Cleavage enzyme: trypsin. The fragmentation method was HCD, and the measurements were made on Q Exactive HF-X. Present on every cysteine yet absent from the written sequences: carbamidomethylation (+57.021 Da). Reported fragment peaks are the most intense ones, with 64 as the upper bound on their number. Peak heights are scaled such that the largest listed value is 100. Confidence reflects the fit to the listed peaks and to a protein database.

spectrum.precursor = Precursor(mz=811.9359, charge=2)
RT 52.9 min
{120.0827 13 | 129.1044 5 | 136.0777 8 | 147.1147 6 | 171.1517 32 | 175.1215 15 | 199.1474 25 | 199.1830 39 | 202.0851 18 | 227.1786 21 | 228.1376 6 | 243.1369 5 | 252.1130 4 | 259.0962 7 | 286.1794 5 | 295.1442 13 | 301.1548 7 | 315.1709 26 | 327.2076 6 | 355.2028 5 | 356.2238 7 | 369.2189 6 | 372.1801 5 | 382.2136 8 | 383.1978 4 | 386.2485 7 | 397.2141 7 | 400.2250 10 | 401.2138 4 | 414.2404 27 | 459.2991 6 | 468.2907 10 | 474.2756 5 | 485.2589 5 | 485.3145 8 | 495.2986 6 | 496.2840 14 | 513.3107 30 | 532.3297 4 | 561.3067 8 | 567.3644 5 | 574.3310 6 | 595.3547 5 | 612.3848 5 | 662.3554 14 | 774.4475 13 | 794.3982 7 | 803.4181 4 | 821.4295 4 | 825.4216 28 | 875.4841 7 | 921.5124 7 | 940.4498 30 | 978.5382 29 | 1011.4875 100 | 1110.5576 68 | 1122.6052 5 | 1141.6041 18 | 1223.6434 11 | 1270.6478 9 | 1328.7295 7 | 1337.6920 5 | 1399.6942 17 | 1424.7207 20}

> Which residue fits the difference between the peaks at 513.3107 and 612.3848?
The gap is 99.0741, which matches valine (V), residue mass 99.0684.

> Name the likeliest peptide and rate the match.
VVSNLVADYTSGLER
Confidence: 0.99

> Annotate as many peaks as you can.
[(136.08, "imm. Y"), (171.15, "a2"), (175.12, "y1"), (199.15, "b2"), (202.09, "internal-SN"), (228.14, "internal-NL"), (243.14, "internal-LE"), (286.18, "b3"), (301.15, "internal-VSN"), (315.17, "internal-SNL"), (327.21, "internal-NLV"), (382.21, "b4-H2O"), (383.20, "b4-NH3"), (400.23, "b4"), (414.24, "internal-VSNL"), (474.28, "y4"), (485.31, "a5"), (495.30, "b5-H2O"), (496.28, "b5-NH3"), (513.31, "b5"), (561.31, "y5"), (595.35, "b6-NH3"), (612.38, "b6"), (662.36, "y6"), (803.42, "p-NH3^2+"), (825.42, "y7"), (940.45, "y8"), (1011.49, "y9"), (1110.56, "y10"), (1223.64, "y11"), (1337.69, "y12"), (1424.72, "y13")]

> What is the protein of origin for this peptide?
Protein translocase subunit SecA (secA, A0A2X0R1Y7, Brochothrix thermosphacta), residues 633 to 647.

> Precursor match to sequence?
Calculation gives m/z 811.9229, hence an error of +16.1 ppm.

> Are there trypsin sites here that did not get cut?
It has none.

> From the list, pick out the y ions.
y1, y4, y5, y6, y7, y8, y9, y10, y11, y12 and y13.